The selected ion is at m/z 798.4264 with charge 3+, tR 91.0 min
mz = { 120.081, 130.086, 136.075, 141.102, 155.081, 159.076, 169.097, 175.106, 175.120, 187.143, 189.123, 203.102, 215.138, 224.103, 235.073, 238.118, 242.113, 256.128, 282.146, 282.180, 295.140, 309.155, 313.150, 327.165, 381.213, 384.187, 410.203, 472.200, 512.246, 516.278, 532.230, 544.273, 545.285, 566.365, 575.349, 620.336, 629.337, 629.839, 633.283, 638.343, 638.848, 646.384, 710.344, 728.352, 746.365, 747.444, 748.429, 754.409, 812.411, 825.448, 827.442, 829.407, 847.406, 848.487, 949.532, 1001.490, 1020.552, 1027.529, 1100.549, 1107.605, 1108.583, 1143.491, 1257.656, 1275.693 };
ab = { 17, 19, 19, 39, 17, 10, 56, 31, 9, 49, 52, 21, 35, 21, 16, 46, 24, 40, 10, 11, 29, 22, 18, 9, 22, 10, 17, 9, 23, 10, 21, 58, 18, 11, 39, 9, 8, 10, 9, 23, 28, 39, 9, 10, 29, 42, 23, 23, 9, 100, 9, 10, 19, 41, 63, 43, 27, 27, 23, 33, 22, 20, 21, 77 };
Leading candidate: YGPDVTTLATVPASATTTASLVTR (0.99)
PTMs: none | Explained intensity: 42% | Cleavages seen: 12 of 23 | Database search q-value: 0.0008 | Order taken from the database: Y1-V5, T7-L8, A9-V11, P12-A13, S20-T23
Interpreted peaks: {"136.075": "Y immonium", "175.120": "y1", "238.118": "int. PAS-H2O", "256.128": "int. PAS", "327.165": "int. PASA", "532.230": "b5", "575.349": "y5", "629.337": "y13-H2O++", "629.839": "y13-NH3++", "633.283": "b6", "638.343": "y13++", "638.848": "y13++ iso1", "646.384": "y6", "747.444": "y7", "829.407": "b8-H2O", "847.406": "b8", "848.487": "y8", "949.532": "y9", "1001.490": "b10-H2O", "1020.552": "y10", "1100.549": "b11-H2O", "1107.605": "y11", "1257.656": "y13-H2O", "1275.693": "y13"}

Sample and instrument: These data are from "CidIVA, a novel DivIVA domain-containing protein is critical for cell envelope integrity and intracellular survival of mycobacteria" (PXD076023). Sample details: organism: Mycobacterium smegmatis; material: cell lysate immunoprecipitate; treatment: anti-FLAG pull-down; time: 12 h growth. Digestion enzyme: trypsin. Mass spectrometer: orbitrap. Fragmentation method: HCD.